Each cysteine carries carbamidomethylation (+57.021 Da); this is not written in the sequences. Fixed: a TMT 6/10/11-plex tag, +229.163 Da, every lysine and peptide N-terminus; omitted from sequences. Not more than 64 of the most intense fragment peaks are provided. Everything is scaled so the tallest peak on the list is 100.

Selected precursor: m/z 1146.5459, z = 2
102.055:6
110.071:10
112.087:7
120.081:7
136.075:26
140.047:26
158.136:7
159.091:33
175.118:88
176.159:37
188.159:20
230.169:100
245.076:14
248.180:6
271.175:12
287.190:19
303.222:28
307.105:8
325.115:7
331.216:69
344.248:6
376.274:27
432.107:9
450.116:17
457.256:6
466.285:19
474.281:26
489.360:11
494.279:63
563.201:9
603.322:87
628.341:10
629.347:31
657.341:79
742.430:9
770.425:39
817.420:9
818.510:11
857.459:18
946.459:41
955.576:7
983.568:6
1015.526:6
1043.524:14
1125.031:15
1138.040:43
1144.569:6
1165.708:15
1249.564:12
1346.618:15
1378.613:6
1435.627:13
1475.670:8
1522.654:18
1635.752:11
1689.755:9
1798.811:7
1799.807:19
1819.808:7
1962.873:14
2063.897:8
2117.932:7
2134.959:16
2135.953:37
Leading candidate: TYYLSGETSDEVDEWLR - firm, 99%
Elemental formula: C99[13C]4H151N22[15N]O36
Monoisotopic mass: 2291.0797 Da
Explained intensity: 68%
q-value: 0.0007
Protein's organism: Nematostella vectensis
Matched peaks:
| m/z | ion |
|---|---|
| 175.118 | y1 |
| 474.281 | y3 |
| 603.322 | y4 |
| 817.420 | y6 |
| 946.459 | y7 |
| 1249.564 | y10 |
| 1378.613 | y11 |
| 1435.627 | y12 |
| 1522.654 | y13 |
| 1635.752 | y14 |
| 1798.811 | y15 |
| 331.216 | b1 |
| 494.279 | b2 |
| 657.341 | b3 |
| 770.425 | b4 |
| 857.459 | b5 |
| 1043.524 | b7 |
| 1144.569 | b8 |
| 1346.618 | b10 |
| 1475.670 | b11 |
| 1689.755 | b13 |
| 271.175 | y2-NH3 |
| 457.256 | y3-NH3 |
| 303.222 | a1 |
| 466.285 | a2 |
| 629.347 | a3 |
| 742.430 | a4 |
| 1015.526 | a7 |
| 245.076 | int DE |
| 102.055 | Imm-E |
| 112.087 | Imm-R-NH3 |
| 136.075 | Imm-Y |
| 159.091 | Imm-W |
| 230.169 | cleaved tag |

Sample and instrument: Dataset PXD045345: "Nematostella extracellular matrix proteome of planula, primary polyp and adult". The sample was sourced from Nematostella vectensis. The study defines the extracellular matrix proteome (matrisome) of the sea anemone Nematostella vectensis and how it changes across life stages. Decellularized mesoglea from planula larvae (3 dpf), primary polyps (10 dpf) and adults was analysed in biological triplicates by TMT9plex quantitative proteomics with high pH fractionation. The digesting enzyme was trypsin. Which instrument? Q Exactive.